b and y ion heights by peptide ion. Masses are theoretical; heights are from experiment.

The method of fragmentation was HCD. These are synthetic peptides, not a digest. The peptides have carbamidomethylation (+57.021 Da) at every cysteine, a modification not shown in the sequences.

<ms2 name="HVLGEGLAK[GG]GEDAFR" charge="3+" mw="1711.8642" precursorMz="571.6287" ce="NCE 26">
<msms>
<Peak mz="175.1190" intensity="0.04" ion="y1"/>
<Peak mz="237.1346" intensity="0.20" ion="b2"/>
<Peak mz="297.1557" intensity="0.01" ion="b6²⁺"/>
<Peak mz="322.1874" intensity="0.03" ion="y2"/>
<Peak mz="350.2187" intensity="0.03" ion="b3"/>
<Peak mz="353.6978" intensity="0.03" ion="b7²⁺"/>
<Peak mz="393.2245" intensity="0.10" ion="y3"/>
<Peak mz="407.2401" intensity="0.02" ion="b4"/>
<Peak mz="468.7303" intensity="0.37" ion="y7²⁺"/>
<Peak mz="504.2489" intensity="0.25" ion="y8²⁺"/>
<Peak mz="508.2514" intensity="0.10" ion="y4"/>
<Peak mz="510.2853" intensity="0.15" ion="b9²⁺"/>
<Peak mz="536.2827" intensity="0.08" ion="b5"/>
<Peak mz="560.7909" intensity="0.03" ion="y9²⁺"/>
<Peak mz="589.3016" intensity="0.04" ion="y10²⁺"/>
<Peak mz="593.3042" intensity="0.24" ion="b6"/>
<Peak mz="603.3173" intensity="0.02" ion="b11²⁺"/>
<Peak mz="637.2940" intensity="0.11" ion="y5"/>
<Peak mz="660.8307" intensity="0.02" ion="b12²⁺"/>
<Peak mz="682.3337" intensity="0.07" ion="y12²⁺"/>
<Peak mz="694.3155" intensity="1.00" ion="y6"/>
<Peak mz="706.3882" intensity="0.34" ion="b7"/>
<Peak mz="738.8757" intensity="0.26" ion="y13²⁺"/>
<Peak mz="777.4254" intensity="0.38" ion="b8"/>
<Peak mz="788.4099" intensity="0.04" ion="y14²⁺"/>
<Peak mz="936.4534" intensity="0.19" ion="y7"/>
<Peak mz="1007.4905" intensity="0.12" ion="y8"/>
</msms>
</ms2>

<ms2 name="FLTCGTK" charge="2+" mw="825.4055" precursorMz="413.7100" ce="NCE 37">
<msms>
<Peak mz="147.1128" intensity="0.30" ion="y1"/>
<Peak mz="248.1605" intensity="0.26" ion="y2"/>
<Peak mz="261.1598" intensity="0.09" ion="b2"/>
<Peak mz="305.1819" intensity="0.70" ion="y3"/>
<Peak mz="465.2126" intensity="0.51" ion="y4"/>
<Peak mz="522.2381" intensity="0.06" ion="b4"/>
<Peak mz="566.2603" intensity="1.00" ion="y5"/>
<Peak mz="679.3444" intensity="0.29" ion="y6"/>
</msms>
</ms2>

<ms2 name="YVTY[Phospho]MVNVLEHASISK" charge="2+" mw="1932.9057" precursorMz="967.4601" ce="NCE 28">
<msms>
<Peak mz="234.1448" intensity="0.27" ion="y2"/>
<Peak mz="263.1390" intensity="0.22" ion="b2"/>
<Peak mz="364.1867" intensity="0.08" ion="b3"/>
<Peak mz="434.2609" intensity="0.22" ion="y4"/>
<Peak mz="505.2980" intensity="0.10" ion="y5"/>
<Peak mz="607.2164" intensity="0.19" ion="b4"/>
<Peak mz="642.3569" intensity="0.26" ion="y6"/>
<Peak mz="738.2568" intensity="0.23" ion="b5"/>
<Peak mz="771.3995" intensity="0.24" ion="y7"/>
<Peak mz="785.8704" intensity="0.07" ion="y13²⁺"/>
<Peak mz="836.3942" intensity="1.00" ion="y14²⁺"/>
<Peak mz="837.3253" intensity="0.08" ion="b6"/>
<Peak mz="884.4836" intensity="0.55" ion="y8"/>
<Peak mz="885.9285" intensity="0.18" ion="y15²⁺"/>
<Peak mz="951.3682" intensity="0.07" ion="b7"/>
<Peak mz="983.5520" intensity="0.20" ion="y9"/>
<Peak mz="1050.4366" intensity="0.23" ion="b8"/>
<Peak mz="1097.5950" intensity="0.72" ion="y10"/>
<Peak mz="1196.6633" intensity="0.42" ion="y11"/>
<Peak mz="1327.7039" intensity="0.36" ion="y12"/>
<Peak mz="1500.6593" intensity="0.07" ion="b12"/>
<Peak mz="1671.7811" intensity="0.08" ion="y14"/>
</msms>
</ms2>

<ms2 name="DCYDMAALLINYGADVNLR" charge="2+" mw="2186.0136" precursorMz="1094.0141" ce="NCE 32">
<msms>
<Peak mz="175.1190" intensity="0.09" ion="y1"/>
<Peak mz="276.0649" intensity="0.34" ion="b2"/>
<Peak mz="288.2030" intensity="0.08" ion="y2"/>
<Peak mz="402.2459" intensity="0.07" ion="y3"/>
<Peak mz="439.1282" intensity="0.22" ion="b3"/>
<Peak mz="501.3144" intensity="0.50" ion="y4"/>
<Peak mz="554.1552" intensity="0.26" ion="b4"/>
<Peak mz="616.3413" intensity="0.06" ion="y5"/>
<Peak mz="685.1956" intensity="0.07" ion="b5"/>
<Peak mz="744.3999" intensity="0.46" ion="y7"/>
<Peak mz="756.2327" intensity="0.22" ion="b6"/>
<Peak mz="827.2698" intensity="0.31" ion="b7"/>
<Peak mz="907.4632" intensity="0.30" ion="y8"/>
<Peak mz="940.3539" intensity="0.18" ion="b8"/>
<Peak mz="1021.5061" intensity="0.93" ion="y9"/>
<Peak mz="1053.4380" intensity="0.07" ion="b9"/>
<Peak mz="1134.5902" intensity="0.94" ion="y10"/>
<Peak mz="1247.6743" intensity="1.00" ion="y11"/>
<Peak mz="1360.7583" intensity="0.65" ion="y12"/>
<Peak mz="1431.7954" intensity="0.57" ion="y13"/>
<Peak mz="1502.8325" intensity="0.35" ion="y14"/>
<Peak mz="1748.9000" intensity="0.07" ion="y16"/>
</msms>
</ms2>

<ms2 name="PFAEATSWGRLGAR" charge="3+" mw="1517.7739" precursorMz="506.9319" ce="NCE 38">
<msms>
<Peak mz="175.1190" intensity="0.22" ion="y1"/>
<Peak mz="245.1284" intensity="0.22" ion="b2"/>
<Peak mz="246.1561" intensity="0.01" ion="y2"/>
<Peak mz="303.1775" intensity="0.05" ion="y3"/>
<Peak mz="315.1957" intensity="0.02" ion="y6²⁺"/>
<Peak mz="316.1656" intensity="0.06" ion="b3"/>
<Peak mz="408.2354" intensity="0.03" ion="y7²⁺"/>
<Peak mz="416.2616" intensity="0.08" ion="y4"/>
<Peak mz="445.2082" intensity="0.02" ion="b4"/>
<Peak mz="451.7514" intensity="0.05" ion="y8²⁺"/>
<Peak mz="502.2752" intensity="0.10" ion="y9²⁺"/>
<Peak mz="537.7938" intensity="0.43" ion="y10²⁺"/>
<Peak mz="602.3151" intensity="0.30" ion="y11²⁺"/>
<Peak mz="637.8336" intensity="1.00" ion="y12²⁺"/>
<Peak mz="711.3679" intensity="0.71" ion="y13²⁺"/>
<Peak mz="815.4635" intensity="0.01" ion="y7"/>
<Peak mz="902.4955" intensity="0.02" ion="y8"/>
<Peak mz="1003.5432" intensity="0.02" ion="y9"/>
<Peak mz="1074.5803" intensity="0.01" ion="y10"/>
</msms>
</ms2>

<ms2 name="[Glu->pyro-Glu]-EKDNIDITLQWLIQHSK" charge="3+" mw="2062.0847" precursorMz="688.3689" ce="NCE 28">
<msms>
<Peak mz="147.1128" intensity="0.54" ion="y1"/>
<Peak mz="234.1448" intensity="0.15" ion="y2"/>
<Peak mz="240.1343" intensity="0.23" ion="b2"/>
<Peak mz="355.1612" intensity="0.16" ion="b3"/>
<Peak mz="371.2037" intensity="0.26" ion="y3"/>
<Peak mz="469.2041" intensity="0.13" ion="b4"/>
<Peak mz="499.2623" intensity="0.36" ion="y4"/>
<Peak mz="520.2878" intensity="0.20" ion="y8²⁺"/>
<Peak mz="576.8298" intensity="0.13" ion="y9²⁺"/>
<Peak mz="582.2882" intensity="0.30" ion="b5"/>
<Peak mz="612.3464" intensity="0.73" ion="y5"/>
<Peak mz="627.3537" intensity="0.21" ion="y10²⁺"/>
<Peak mz="669.8381" intensity="0.13" ion="b11²⁺"/>
<Peak mz="683.8957" intensity="0.15" ion="y11²⁺"/>
<Peak mz="697.3151" intensity="0.21" ion="b6"/>
<Peak mz="725.4304" intensity="0.62" ion="y6"/>
<Peak mz="741.4092" intensity="0.73" ion="y12²⁺"/>
<Peak mz="797.9512" intensity="0.29" ion="y13²⁺"/>
<Peak mz="810.3992" intensity="0.28" ion="b7"/>
<Peak mz="911.5098" intensity="1.00" ion="y7"/>
<Peak mz="912.4861" intensity="0.59" ion="y15²⁺"/>
<Peak mz="1024.5310" intensity="0.17" ion="b9"/>
<Peak mz="1039.5684" intensity="0.31" ion="y8"/>
<Peak mz="1152.5895" intensity="0.39" ion="b10"/>
<Peak mz="1338.6688" intensity="0.13" ion="b11"/>
</msms>
</ms2>

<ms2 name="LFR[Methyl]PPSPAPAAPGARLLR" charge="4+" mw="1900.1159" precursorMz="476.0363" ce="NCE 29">
<msms>
<Peak mz="175.1190" intensity="0.02" ion="y1"/>
<Peak mz="341.2137" intensity="0.25" ion="y10³⁺"/>
<Peak mz="356.7107" intensity="0.03" ion="b6²⁺"/>
<Peak mz="391.7534" intensity="0.04" ion="y7²⁺"/>
<Peak mz="397.2437" intensity="0.02" ion="y12³⁺"/>
<Peak mz="405.2371" intensity="0.07" ion="b7²⁺"/>
<Peak mz="427.2720" intensity="0.07" ion="y8²⁺"/>
<Peak mz="431.2765" intensity="0.02" ion="b3"/>
<Peak mz="440.7556" intensity="0.05" ion="b8²⁺"/>
<Peak mz="462.7905" intensity="0.10" ion="y9²⁺"/>
<Peak mz="511.3169" intensity="1.00" ion="y10²⁺"/>
<Peak mz="546.8354" intensity="0.09" ion="y11²⁺"/>
<Peak mz="547.6617" intensity="0.07" ion="y16³⁺"/>
<Peak mz="595.3618" intensity="0.13" ion="y12²⁺"/>
<Peak mz="596.6846" intensity="0.09" ion="y17³⁺"/>
<Peak mz="638.8779" intensity="0.01" ion="y13²⁺"/>
<Peak mz="712.4141" intensity="0.15" ion="b6"/>
<Peak mz="782.4995" intensity="0.02" ion="y7"/>
<Peak mz="880.5040" intensity="0.07" ion="b8"/>
</msms>
</ms2>

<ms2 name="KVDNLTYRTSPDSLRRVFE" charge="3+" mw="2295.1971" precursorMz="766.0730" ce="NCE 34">
<msms>
<Peak mz="148.0604" intensity="0.08" ion="y1"/>
<Peak mz="228.1707" intensity="0.05" ion="b2"/>
<Peak mz="295.1288" intensity="0.06" ion="y2"/>
<Peak mz="343.1976" intensity="0.09" ion="b3"/>
<Peak mz="410.2454" intensity="0.03" ion="y6²⁺"/>
<Peak mz="453.7614" intensity="1.00" ion="y7²⁺"/>
<Peak mz="550.2984" intensity="0.06" ion="y4"/>
<Peak mz="559.8013" intensity="0.03" ion="y9²⁺"/>
<Peak mz="570.3246" intensity="0.02" ion="b5"/>
<Peak mz="589.8118" intensity="0.01" ion="b10²⁺"/>
<Peak mz="603.3173" intensity="0.03" ion="y10²⁺"/>
<Peak mz="653.8411" intensity="0.04" ion="y11²⁺"/>
<Peak mz="671.3723" intensity="0.01" ion="b6"/>
<Peak mz="695.8517" intensity="0.03" ion="b12²⁺"/>
<Peak mz="731.8917" intensity="0.02" ion="y12²⁺"/>
<Peak mz="813.4233" intensity="0.02" ion="y13²⁺"/>
<Peak mz="834.4356" intensity="0.02" ion="b7"/>
<Peak mz="863.9472" intensity="0.02" ion="y14²⁺"/>
<Peak mz="906.5156" intensity="0.05" ion="y7"/>
<Peak mz="920.4892" intensity="0.02" ion="y15²⁺"/>
<Peak mz="977.5107" intensity="0.04" ion="y16²⁺"/>
<Peak mz="990.5367" intensity="0.02" ion="b8"/>
<Peak mz="1035.0242" intensity="0.07" ion="y17²⁺"/>
<Peak mz="1084.5583" intensity="0.04" ion="y18²⁺"/>
<Peak mz="1390.6962" intensity="0.06" ion="b12"/>
</msms>
</ms2>

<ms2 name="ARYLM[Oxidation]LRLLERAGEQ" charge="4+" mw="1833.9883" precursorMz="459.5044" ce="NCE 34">
<msms>
<Peak mz="147.0764" intensity="0.22" ion="y1"/>
<Peak mz="228.1455" intensity="0.24" ion="b2"/>
<Peak mz="307.5093" intensity="0.01" ion="b7³⁺"/>
<Peak mz="326.1678" intensity="0.03" ion="b5²⁺"/>
<Peak mz="391.2088" intensity="0.30" ion="b3"/>
<Peak mz="460.7604" intensity="0.28" ion="b7²⁺"/>
<Peak mz="477.9466" intensity="0.24" ion="b11³⁺"/>
<Peak mz="501.6256" intensity="0.04" ion="b12³⁺"/>
<Peak mz="504.2929" intensity="0.36" ion="b4"/>
<Peak mz="517.3024" intensity="0.12" ion="b8²⁺"/>
<Peak mz="520.6328" intensity="0.49" ion="b13³⁺"/>
<Peak mz="563.6470" intensity="1.00" ion="b14³⁺"/>
<Peak mz="573.8444" intensity="0.10" ion="b9²⁺"/>
<Peak mz="592.8409" intensity="0.03" ion="y10²⁺"/>
<Peak mz="638.3657" intensity="0.07" ion="b10²⁺"/>
<Peak mz="651.3283" intensity="0.07" ion="b5"/>
<Peak mz="764.4124" intensity="0.03" ion="b6"/>
</msms>
</ms2>

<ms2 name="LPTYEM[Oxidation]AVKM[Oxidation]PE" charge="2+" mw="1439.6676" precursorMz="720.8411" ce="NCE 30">
<msms>
<Peak mz="211.1441" intensity="0.09" ion="b2"/>
<Peak mz="245.1132" intensity="1.00" ion="y2"/>
<Peak mz="312.1918" intensity="0.07" ion="b3"/>
<Peak mz="392.1486" intensity="0.12" ion="y3"/>
<Peak mz="520.2436" intensity="0.12" ion="y4"/>
<Peak mz="598.7881" intensity="0.04" ion="b10²⁺"/>
<Peak mz="604.2977" intensity="0.05" ion="b5"/>
<Peak mz="619.3120" intensity="0.05" ion="y5"/>
<Peak mz="647.3145" intensity="0.03" ion="b11²⁺"/>
<Peak mz="664.2991" intensity="0.27" ion="y11²⁺"/>
<Peak mz="751.3331" intensity="0.04" ion="b6"/>
<Peak mz="822.3702" intensity="0.08" ion="b7"/>
<Peak mz="837.3845" intensity="0.04" ion="y7"/>
<Peak mz="921.4387" intensity="0.16" ion="b8"/>
<Peak mz="966.4271" intensity="0.05" ion="y8"/>
<Peak mz="1049.5336" intensity="0.15" ion="b9"/>
<Peak mz="1196.5690" intensity="0.11" ion="b10"/>
<Peak mz="1230.5381" intensity="0.04" ion="y10"/>
</msms>
</ms2>

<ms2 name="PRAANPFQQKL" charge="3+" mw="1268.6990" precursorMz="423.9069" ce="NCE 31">
<msms>
<Peak mz="132.1019" intensity="0.04" ion="y1"/>
<Peak mz="254.1611" intensity="0.07" ion="b2"/>
<Peak mz="255.6428" intensity="0.08" ion="b5²⁺"/>
<Peak mz="260.1969" intensity="0.16" ion="y2"/>
<Peak mz="304.1692" intensity="0.19" ion="b6²⁺"/>
<Peak mz="325.1983" intensity="0.02" ion="b3"/>
<Peak mz="380.7213" intensity="0.08" ion="y6²⁺"/>
<Peak mz="388.2554" intensity="0.03" ion="y3"/>
<Peak mz="396.2354" intensity="0.17" ion="b4"/>
<Peak mz="510.2783" intensity="1.00" ion="b5"/>
<Peak mz="516.3140" intensity="0.05" ion="y4"/>
<Peak mz="663.3824" intensity="0.07" ion="y5"/>
<Peak mz="754.3995" intensity="0.02" ion="b7"/>
<Peak mz="760.4352" intensity="0.03" ion="y6"/>
</msms>
</ms2>

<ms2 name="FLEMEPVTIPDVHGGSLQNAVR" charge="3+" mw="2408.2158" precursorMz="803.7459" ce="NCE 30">
<msms>
<Peak mz="175.1190" intensity="0.06" ion="y1"/>
<Peak mz="261.1598" intensity="0.49" ion="b2"/>
<Peak mz="274.1874" intensity="0.01" ion="y2"/>
<Peak mz="390.2024" intensity="0.44" ion="b3"/>
<Peak mz="459.2674" intensity="0.03" ion="y4"/>
<Peak mz="519.7756" intensity="0.15" ion="y10²⁺"/>
<Peak mz="521.2429" intensity="0.09" ion="b4"/>
<Peak mz="569.3098" intensity="0.15" ion="y11²⁺"/>
<Peak mz="587.3260" intensity="0.08" ion="y5"/>
<Peak mz="626.8233" intensity="0.03" ion="y12²⁺"/>
<Peak mz="650.2854" intensity="0.07" ion="b5"/>
<Peak mz="675.3497" intensity="0.84" ion="y13²⁺"/>
<Peak mz="700.4100" intensity="0.02" ion="y6"/>
<Peak mz="731.8917" intensity="0.17" ion="y14²⁺"/>
<Peak mz="782.4155" intensity="0.19" ion="y15²⁺"/>
<Peak mz="787.4421" intensity="0.03" ion="y7"/>
<Peak mz="831.9497" intensity="0.06" ion="y16²⁺"/>
<Peak mz="844.4636" intensity="0.08" ion="y8"/>
<Peak mz="880.4761" intensity="0.82" ion="y17²⁺"/>
<Peak mz="901.4850" intensity="0.34" ion="y9"/>
<Peak mz="944.9974" intensity="0.06" ion="y18²⁺"/>
<Peak mz="1010.5176" intensity="0.07" ion="y19²⁺"/>
<Peak mz="1038.5439" intensity="0.27" ion="y10"/>
<Peak mz="1075.0389" intensity="0.05" ion="y20²⁺"/>
<Peak mz="1137.6123" intensity="0.13" ion="y11"/>
<Peak mz="1252.6393" intensity="0.05" ion="y12"/>
<Peak mz="1349.6920" intensity="1.00" ion="y13"/>
<Peak mz="1462.7761" intensity="0.03" ion="y14"/>
<Peak mz="1563.8237" intensity="0.04" ion="y15"/>
</msms>
</ms2>

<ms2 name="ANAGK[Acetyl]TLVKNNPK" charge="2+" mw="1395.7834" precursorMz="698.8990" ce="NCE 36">
<msms>
<Peak mz="147.1128" intensity="0.22" ion="y1"/>
<Peak mz="186.0873" intensity="0.91" ion="b2"/>
<Peak mz="244.1656" intensity="0.81" ion="y2"/>
<Peak mz="257.1244" intensity="0.28" ion="b3"/>
<Peak mz="314.1459" intensity="0.16" ion="b4"/>
<Peak mz="358.2085" intensity="0.19" ion="y3"/>
<Peak mz="472.2514" intensity="0.30" ion="y4"/>
<Peak mz="484.2514" intensity="0.07" ion="b5"/>
<Peak mz="542.3297" intensity="0.09" ion="y9²⁺"/>
<Peak mz="570.8404" intensity="0.21" ion="y10²⁺"/>
<Peak mz="600.3464" intensity="0.75" ion="y5"/>
<Peak mz="606.3589" intensity="0.25" ion="y11²⁺"/>
<Peak mz="698.3832" intensity="0.10" ion="b7"/>
<Peak mz="812.4988" intensity="0.54" ion="y7"/>
<Peak mz="913.5466" intensity="1.00" ion="y8"/>
<Peak mz="1140.6736" intensity="0.33" ion="y10"/>
<Peak mz="1153.6324" intensity="0.07" ion="b11"/>
<Peak mz="1211.7107" intensity="0.19" ion="y11"/>
</msms>
</ms2>